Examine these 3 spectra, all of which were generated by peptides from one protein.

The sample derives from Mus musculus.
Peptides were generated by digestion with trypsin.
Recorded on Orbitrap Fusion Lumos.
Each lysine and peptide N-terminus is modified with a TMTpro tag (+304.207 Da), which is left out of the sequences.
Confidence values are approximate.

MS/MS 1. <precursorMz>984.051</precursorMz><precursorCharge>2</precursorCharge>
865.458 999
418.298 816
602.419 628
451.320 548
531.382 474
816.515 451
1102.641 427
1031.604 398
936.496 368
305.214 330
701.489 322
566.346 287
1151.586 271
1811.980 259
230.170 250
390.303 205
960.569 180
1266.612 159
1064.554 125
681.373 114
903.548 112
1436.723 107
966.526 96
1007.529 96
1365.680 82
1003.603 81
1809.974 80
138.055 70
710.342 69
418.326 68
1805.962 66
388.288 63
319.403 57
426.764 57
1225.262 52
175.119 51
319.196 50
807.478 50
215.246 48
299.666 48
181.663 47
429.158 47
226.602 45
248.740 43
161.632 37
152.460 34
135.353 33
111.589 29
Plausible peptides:
1. LLAVDSGAAPSDDK [almost certain, 99%]
Peak assignments:
865.458 999 = y5
418.298 816 = b1
602.419 628 = b3
451.320 548 = y1
531.382 474 = b2
816.515 451 = b5
1102.641 427 = b9
1031.604 398 = b8
936.496 368 = y6
305.214 330 = cleaved tag
701.489 322 = b4
566.346 287 = y2
1151.586 271 = y9
1811.980 259 = ?
230.170 250 = ?
390.303 205 = a1
960.569 180 = b7
1266.612 159 = y10
1064.554 125 = y8
681.373 114 = y3
903.548 112 = b6
1436.723 107 = y12
966.526 96 = ?
1007.529 96 = y7
1365.680 82 = y11
1003.603 81 = ?
1809.974 80 = ?
138.055 70 = ?
710.342 69 = ?
418.326 68 = ?
1805.962 66 = ?
388.288 63 = ?
319.403 57 = ?
426.764 57 = ?
1225.262 52 = ?
175.119 51 = ?
319.196 50 = ?
807.478 50 = ?
215.246 48 = ?
299.666 48 = ?
181.663 47 = ?
429.158 47 = ?
226.602 45 = ?
248.740 43 = ?
161.632 37 = ?
152.460 34 = ?
135.353 33 = ?
111.589 29 = ?

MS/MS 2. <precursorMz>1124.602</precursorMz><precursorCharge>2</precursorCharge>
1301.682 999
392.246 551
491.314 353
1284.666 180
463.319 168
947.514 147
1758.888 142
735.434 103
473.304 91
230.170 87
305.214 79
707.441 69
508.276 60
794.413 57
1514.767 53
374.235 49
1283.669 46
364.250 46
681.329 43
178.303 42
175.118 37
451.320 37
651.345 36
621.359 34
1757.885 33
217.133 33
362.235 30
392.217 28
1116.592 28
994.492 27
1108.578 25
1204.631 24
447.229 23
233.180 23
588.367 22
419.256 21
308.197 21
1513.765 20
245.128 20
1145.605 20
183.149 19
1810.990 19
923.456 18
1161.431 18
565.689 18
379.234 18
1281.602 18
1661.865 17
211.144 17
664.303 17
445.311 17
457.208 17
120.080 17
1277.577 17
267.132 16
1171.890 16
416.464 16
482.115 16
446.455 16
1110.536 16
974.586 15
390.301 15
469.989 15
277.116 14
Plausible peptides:
1. SVPFPDPPLAEISFSNAR [almost certain, 99%]
Peak assignments:
1301.682 999 = y12
392.246 551 = b1
491.314 353 = b2
1284.666 180 = y12-NH3
463.319 168 = a2
947.514 147 = b6
1758.888 142 = ?
735.434 103 = b4
473.304 91 = b2-H2O
230.170 87 = ?
305.214 79 = cleaved tag
707.441 69 = a4
508.276 60 = int. PPLAE
794.413 57 = y7
1514.767 53 = ?
374.235 49 = ?
1283.669 46 = y12-H2O
364.250 46 = a1
681.329 43 = y6
178.303 42 = ?
175.118 37 = y1
451.320 37 = ?
651.345 36 = y12++
621.359 34 = int. PPLAEI
1757.885 33 = y16
217.133 33 = int. PF-CO
362.235 30 = ?
392.217 28 = ?
1116.592 28 = ?
994.492 27 = y9
1108.578 25 = ?
1204.631 24 = y11
447.229 23 = y4
233.180 23 = ?
588.367 22 = b3
419.256 21 = ?
308.197 21 = int. PPL
1513.765 20 = y14
245.128 20 = int. PF
1145.605 20 = ?
183.149 19 = int. PL-CO
1810.990 19 = ?
923.456 18 = y8
1161.431 18 = ?
565.689 18 = ?
379.234 18 = int. PPLA
1281.602 18 = ?
1661.865 17 = ?
211.144 17 = int. PL
664.303 17 = y6-NH3
445.311 17 = ?
457.208 17 = int. PFPD
120.080 17 = F immonium
1277.577 17 = ?
267.132 16 = ?
1171.890 16 = ?
416.464 16 = ?
482.115 16 = ?
446.455 16 = ?
1110.536 16 = ?
974.586 15 = ?
390.301 15 = ?
469.989 15 = ?
277.116 14 = ?

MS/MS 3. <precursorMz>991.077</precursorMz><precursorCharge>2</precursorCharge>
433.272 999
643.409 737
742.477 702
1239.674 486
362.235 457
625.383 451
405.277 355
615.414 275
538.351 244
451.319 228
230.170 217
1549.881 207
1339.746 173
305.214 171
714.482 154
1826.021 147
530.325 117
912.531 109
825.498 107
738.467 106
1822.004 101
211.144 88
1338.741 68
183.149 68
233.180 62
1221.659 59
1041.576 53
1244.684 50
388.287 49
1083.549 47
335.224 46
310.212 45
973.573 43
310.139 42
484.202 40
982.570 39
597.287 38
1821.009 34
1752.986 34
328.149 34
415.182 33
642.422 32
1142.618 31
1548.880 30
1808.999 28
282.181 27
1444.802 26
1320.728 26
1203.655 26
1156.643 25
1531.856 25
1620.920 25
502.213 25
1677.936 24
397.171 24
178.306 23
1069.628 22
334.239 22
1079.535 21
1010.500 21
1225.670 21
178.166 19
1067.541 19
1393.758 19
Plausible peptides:
1. GAPIVPTESSISSK [almost certain, 99%]
Peak assignments:
433.272 999 = b2
643.409 737 = b4
742.477 702 = b5
1239.674 486 = y9
362.235 457 = b1
625.383 451 = y3
405.277 355 = a2
615.414 275 = a4
538.351 244 = y2
451.319 228 = y1
230.170 217 = ?
1549.881 207 = ?
1339.746 173 = ?
305.214 171 = cleaved tag
714.482 154 = a5
1826.021 147 = ?
530.325 117 = b3
912.531 109 = y6
825.498 107 = y5
738.467 106 = y4
1822.004 101 = ?
211.144 88 = int. PI
1338.741 68 = y10
183.149 68 = int. PI-CO
233.180 62 = ?
1221.659 59 = y9-H2O
1041.576 53 = y7
1244.684 50 = ?
388.287 49 = ?
1083.549 47 = ?
335.224 46 = ?
310.212 45 = int. PIV
973.573 43 = ?
310.139 42 = int. PTE-H2O
484.202 40 = ?
982.570 39 = p-NH3++
597.287 38 = ?
1821.009 34 = ?
1752.986 34 = ?
328.149 34 = int. PTE
415.182 33 = int. PTES
642.422 32 = ?
1142.618 31 = y8
1548.880 30 = y12
1808.999 28 = ?
282.181 27 = int. API
1444.802 26 = ?
1320.728 26 = y10-H2O
1203.655 26 = ?
1156.643 25 = b9
1531.856 25 = y12-NH3
1620.920 25 = ?
502.213 25 = int. PTESS
1677.936 24 = ?
397.171 24 = ?
178.306 23 = ?
1069.628 22 = b8
334.239 22 = a1
1079.535 21 = ?
1010.500 21 = ?
1225.670 21 = b10-H2O
178.166 19 = ?
1067.541 19 = ?
1393.758 19 = ?

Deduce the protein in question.
Nascent polypeptide-associated complex subunit alpha, muscle-specific form (Naca, P70670).